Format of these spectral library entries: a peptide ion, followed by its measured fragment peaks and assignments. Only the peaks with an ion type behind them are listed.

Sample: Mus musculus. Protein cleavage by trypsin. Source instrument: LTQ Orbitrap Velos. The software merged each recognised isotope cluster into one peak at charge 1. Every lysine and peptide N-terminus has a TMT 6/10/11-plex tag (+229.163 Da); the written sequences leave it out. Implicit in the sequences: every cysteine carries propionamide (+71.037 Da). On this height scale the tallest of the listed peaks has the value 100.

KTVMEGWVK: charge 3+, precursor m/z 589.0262
  230.17	9 whole tag
  344.74	2 b2²⁺
  376.28	7 y1
  394.28	6 b3²⁺
  475.34	4 y2
  552.83	3 b6²⁺
  583.02	3 precursor-H2O³⁺
  583.36	2 precursor-NH3³⁺
  587.42	1 b1
  695.40	2 b8²⁺
  718.45	6 y4
  759.55	2 a3
  918.59	3 b4
  978.53	3 y6
  1047.63	3 b5
  1290.72	2 b7
  1765.07	100 precursor
Reliability: confident

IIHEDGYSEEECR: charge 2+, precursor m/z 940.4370
  110.07	26 imm(H)
  112.09	6 imm(R-NH3)
  175.12	17 y1
  230.17	100 whole tag
  251.15	8 internal-IH
  267.11	8 internal-HE
  315.26	61 a1
  332.14	14 y2-NH3
  343.25	76 b1
  349.17	32 y2
  382.14	9 internal-HED
  428.34	13 a2
  456.34	36 b2
  461.18	6 y3-NH3
  478.21	10 y3
  529.28	6 b7²⁺
  565.41	6 a3
  593.40	12 b3
  607.25	13 y4
  712.77	8 y11²⁺
  722.45	6 b4
  823.32	6 y6
  837.46	10 b5
  1043.41	86 y8
  1158.44	21 y9
  1287.48	27 y10
  1424.53	37 y11
  1537.63	15 y12
  1879.87	23 precursor
Reliability: confident

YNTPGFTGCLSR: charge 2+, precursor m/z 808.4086
  120.08	5 imm(F)
  158.09	4 y1-NH3
  175.12	16 y1
  230.17	43 whole tag
  245.13	6 y2-NH3
  262.15	3 y2
  358.21	3 y3-NH3
  365.24	14 a1
  393.24	17 b1
  479.28	5 a2
  507.28	26 b2
  580.33	19 a3
  608.33	24 b3
  707.35	3 y6
  762.40	9 b5
  881.48	3 a6
  909.47	10 b6
  911.44	4 y8
  991.48	4 y9-NH3
  1008.50	54 y9
  1067.54	8 b8
  1109.55	11 y10
  1206.57	2 y11-NH3
  1223.59	22 y11
  1241.59	4 b9
  1615.82	100 precursor
Reliability: confident

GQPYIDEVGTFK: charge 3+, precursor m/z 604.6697
  245.08	23 internal-DE
  332.21	35 y4-H2O²⁺
  376.28	51 y1
  415.25	100 b2
  523.35	18 y2
  663.40	85 y4-H2O
  675.36	82 b4
  681.42	51 y4
  762.48	31 y5-H2O
  788.45	27 b5
  903.47	43 b6
  1032.52	61 b7
Reliability: confident